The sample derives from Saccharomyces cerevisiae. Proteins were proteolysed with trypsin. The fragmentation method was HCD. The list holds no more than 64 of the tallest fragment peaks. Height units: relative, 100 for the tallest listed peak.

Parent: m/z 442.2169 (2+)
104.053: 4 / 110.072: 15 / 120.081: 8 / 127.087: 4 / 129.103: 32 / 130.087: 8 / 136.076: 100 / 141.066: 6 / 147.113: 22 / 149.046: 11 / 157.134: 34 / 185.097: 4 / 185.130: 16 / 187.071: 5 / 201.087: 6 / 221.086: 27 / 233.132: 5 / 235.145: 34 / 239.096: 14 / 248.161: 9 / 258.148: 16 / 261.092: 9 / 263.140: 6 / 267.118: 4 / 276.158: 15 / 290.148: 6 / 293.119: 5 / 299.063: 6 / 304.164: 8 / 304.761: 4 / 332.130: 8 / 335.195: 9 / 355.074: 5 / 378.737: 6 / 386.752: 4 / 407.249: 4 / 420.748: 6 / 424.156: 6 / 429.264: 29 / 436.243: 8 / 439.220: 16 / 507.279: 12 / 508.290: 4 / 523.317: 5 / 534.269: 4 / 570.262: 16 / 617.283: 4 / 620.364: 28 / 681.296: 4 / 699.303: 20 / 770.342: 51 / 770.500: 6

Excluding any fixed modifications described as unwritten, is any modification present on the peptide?
None to report.

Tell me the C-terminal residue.
Lysine, i.e. K.

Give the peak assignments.
imm Y 136.076; y6 770.342; a2 157.134; y1-18 129.103; y1 147.113; y5 699.303; y3 439.220; b2 185.130; y4 570.262; y2-18 258.148; y2 276.158; int. EM 261.092; int. AEM 332.130; y1-17 130.087; int. EMY 424.156; int. AE 201.087; y5-18 681.296; imm M 104.053

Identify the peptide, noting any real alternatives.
{"IAEMYEK": "99%"}
Looks chimeric with: YVIATSTK, 2+, precursor 441.75. Ions: y2 248.161; b2 263.140; y3 335.195; y4 436.243; y5 507.279; y6 620.364